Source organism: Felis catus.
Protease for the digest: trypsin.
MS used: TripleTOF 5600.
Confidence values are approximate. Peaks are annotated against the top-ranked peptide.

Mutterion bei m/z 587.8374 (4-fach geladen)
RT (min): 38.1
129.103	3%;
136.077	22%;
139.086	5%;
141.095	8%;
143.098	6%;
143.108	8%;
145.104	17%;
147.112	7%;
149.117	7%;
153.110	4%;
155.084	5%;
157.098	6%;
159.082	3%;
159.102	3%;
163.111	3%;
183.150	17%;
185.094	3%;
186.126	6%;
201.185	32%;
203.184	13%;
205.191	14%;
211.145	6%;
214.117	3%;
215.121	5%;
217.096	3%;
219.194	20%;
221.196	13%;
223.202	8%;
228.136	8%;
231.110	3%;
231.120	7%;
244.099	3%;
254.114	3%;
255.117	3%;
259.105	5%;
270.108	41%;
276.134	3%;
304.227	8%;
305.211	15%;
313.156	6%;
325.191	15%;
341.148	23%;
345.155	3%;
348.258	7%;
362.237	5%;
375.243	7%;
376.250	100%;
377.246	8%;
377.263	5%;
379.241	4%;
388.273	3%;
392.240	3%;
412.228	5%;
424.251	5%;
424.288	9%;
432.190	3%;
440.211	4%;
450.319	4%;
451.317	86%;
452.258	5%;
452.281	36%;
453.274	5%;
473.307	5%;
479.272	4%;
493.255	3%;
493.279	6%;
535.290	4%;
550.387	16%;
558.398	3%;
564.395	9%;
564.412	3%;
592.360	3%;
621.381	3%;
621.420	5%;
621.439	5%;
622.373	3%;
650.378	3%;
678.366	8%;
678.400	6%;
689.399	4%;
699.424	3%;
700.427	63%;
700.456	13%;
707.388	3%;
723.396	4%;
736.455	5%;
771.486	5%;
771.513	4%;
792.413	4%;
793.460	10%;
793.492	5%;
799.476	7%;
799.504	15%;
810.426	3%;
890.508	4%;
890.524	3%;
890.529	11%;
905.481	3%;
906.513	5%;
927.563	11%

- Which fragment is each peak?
  451.32 (y1), 550.39 (y2), 621.42 (y3), 736.46 (y4), 793.46 (y5), 890.52 (y6), 376.25 (b1), 473.31 (b2), 700.43 (b4), 799.50 (b5), 927.56 (b6), 348.26 (a1), 558.40 (a3), 270.11 (PGD internal), 341.15 (PGDA internal), 440.21 (PGDAV internal), 305.21 (tag ion)

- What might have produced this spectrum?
  (itraq8)-APLNVQFSSPLPGDAVK(itraq8)
Posterior probability: 0.99

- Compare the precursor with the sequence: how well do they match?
  Referenced to the computed m/z of 587.8413, the error is -6.6 ppm.

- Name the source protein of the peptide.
  Calponin-homology (CH) domain-containing protein (FLNB, A0ABI7YC43), residues 878 to 894.